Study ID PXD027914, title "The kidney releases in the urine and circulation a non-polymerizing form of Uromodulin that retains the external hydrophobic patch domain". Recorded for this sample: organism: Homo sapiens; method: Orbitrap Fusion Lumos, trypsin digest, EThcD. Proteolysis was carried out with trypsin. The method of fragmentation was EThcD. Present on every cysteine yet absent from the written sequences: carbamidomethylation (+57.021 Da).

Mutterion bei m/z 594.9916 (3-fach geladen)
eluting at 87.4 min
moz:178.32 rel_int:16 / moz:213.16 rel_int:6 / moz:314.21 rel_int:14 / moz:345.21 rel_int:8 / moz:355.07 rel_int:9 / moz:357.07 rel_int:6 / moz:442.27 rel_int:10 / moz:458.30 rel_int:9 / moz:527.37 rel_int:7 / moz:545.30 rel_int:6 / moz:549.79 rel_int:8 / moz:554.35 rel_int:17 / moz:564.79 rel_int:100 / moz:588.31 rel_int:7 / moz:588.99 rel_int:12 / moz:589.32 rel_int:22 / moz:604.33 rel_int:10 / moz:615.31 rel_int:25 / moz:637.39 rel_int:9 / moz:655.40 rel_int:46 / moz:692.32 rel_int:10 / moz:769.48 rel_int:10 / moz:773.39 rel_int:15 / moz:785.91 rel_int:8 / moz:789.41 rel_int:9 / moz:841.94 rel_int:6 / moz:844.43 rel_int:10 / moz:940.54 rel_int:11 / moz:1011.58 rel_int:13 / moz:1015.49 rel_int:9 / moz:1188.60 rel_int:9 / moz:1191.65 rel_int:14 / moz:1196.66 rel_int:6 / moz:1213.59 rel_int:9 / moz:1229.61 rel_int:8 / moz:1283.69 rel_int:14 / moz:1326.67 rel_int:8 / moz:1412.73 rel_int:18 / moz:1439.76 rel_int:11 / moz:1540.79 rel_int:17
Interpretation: IVDLLTPGNANASEQLK, confident
Modified residues: none
Precursor error: +0.4 ppm
Explained intensity: 80%
Bonds covered: 12 of 16
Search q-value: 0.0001
Measured neutral mass: 1781.953 Da
Fragment matches:
moz:178.32 rel_int:16 assignment:none / moz:213.16 rel_int:6 assignment:b2+ / moz:314.21 rel_int:14 assignment:none / moz:345.21 rel_int:8 assignment:c3+ / moz:355.07 rel_int:9 assignment:none / moz:357.07 rel_int:6 assignment:none / moz:442.27 rel_int:10 assignment:none / moz:458.30 rel_int:9 assignment:c4+ / moz:527.37 rel_int:7 assignment:none / moz:545.30 rel_int:6 assignment:none / moz:549.79 rel_int:8 assignment:none / moz:554.35 rel_int:17 assignment:b5+ / moz:564.79 rel_int:100 assignment:y11++ / moz:588.31 rel_int:7 assignment:z5+ / moz:588.99 rel_int:12 assignment:parent-H2O+++ / moz:589.32 rel_int:22 assignment:parent-NH3+++ / moz:604.33 rel_int:10 assignment:y5+ / moz:615.31 rel_int:25 assignment:y12++ / moz:637.39 rel_int:9 assignment:b6-H2O+ / moz:655.40 rel_int:46 assignment:b6+ / moz:692.32 rel_int:10 assignment:none / moz:769.48 rel_int:10 assignment:c7+ / moz:773.39 rel_int:15 assignment:z7+ / moz:785.91 rel_int:8 assignment:y15++ / moz:789.41 rel_int:9 assignment:y7+ / moz:841.94 rel_int:6 assignment:none / moz:844.43 rel_int:10 assignment:z8+ / moz:940.54 rel_int:11 assignment:c9+ / moz:1011.58 rel_int:13 assignment:c10+ / moz:1015.49 rel_int:9 assignment:z10+ / moz:1188.60 rel_int:9 assignment:none / moz:1191.65 rel_int:14 assignment:none / moz:1196.66 rel_int:6 assignment:c12+ / moz:1213.59 rel_int:9 assignment:z12+ / moz:1229.61 rel_int:8 assignment:y12+ / moz:1283.69 rel_int:14 assignment:c13+ / moz:1326.67 rel_int:8 assignment:z13+ / moz:1412.73 rel_int:18 assignment:c14+ / moz:1439.76 rel_int:11 assignment:z14+ / moz:1540.79 rel_int:17 assignment:c15+